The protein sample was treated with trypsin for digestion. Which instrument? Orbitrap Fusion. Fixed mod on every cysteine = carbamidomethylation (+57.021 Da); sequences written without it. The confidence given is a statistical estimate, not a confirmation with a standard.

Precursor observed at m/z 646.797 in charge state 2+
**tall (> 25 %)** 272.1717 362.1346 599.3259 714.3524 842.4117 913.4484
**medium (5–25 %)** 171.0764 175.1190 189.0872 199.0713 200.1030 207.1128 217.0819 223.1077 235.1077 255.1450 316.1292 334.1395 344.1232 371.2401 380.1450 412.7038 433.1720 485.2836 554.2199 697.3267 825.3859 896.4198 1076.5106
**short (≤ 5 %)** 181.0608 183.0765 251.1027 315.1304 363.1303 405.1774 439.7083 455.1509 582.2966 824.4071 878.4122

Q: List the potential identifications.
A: ESYAQDNNVPR
Reliability: secure, 99%
Not ruled out: n/a

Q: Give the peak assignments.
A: [(175.1190, "y1"), (272.1717, "y2"), (371.2401, "y3"), (485.2836, "y4"), (599.3259, "y5"), (714.3524, "y6"), (842.4117, "y7"), (913.4484, "y8"), (1076.5106, "y9"), (217.0819, "b2"), (380.1450, "b3"), (255.1450, "y2-NH3"), (582.2966, "y5-NH3"), (697.3267, "y6-NH3"), (824.4071, "y7-H2O"), (825.3859, "y7-NH3"), (412.7038, "y7-H2O 2+"), (896.4198, "y8-NH3"), (199.0713, "b2-H2O"), (362.1346, "b3-H2O"), (433.1720, "b4-H2O"), (189.0872, "a2"), (200.1030, "internal AQ"), (207.1128, "internal YA-CO"), (223.1077, "internal SY-CO"), (235.1077, "internal YA"), (251.1027, "internal SY"), (315.1304, "internal AQD")]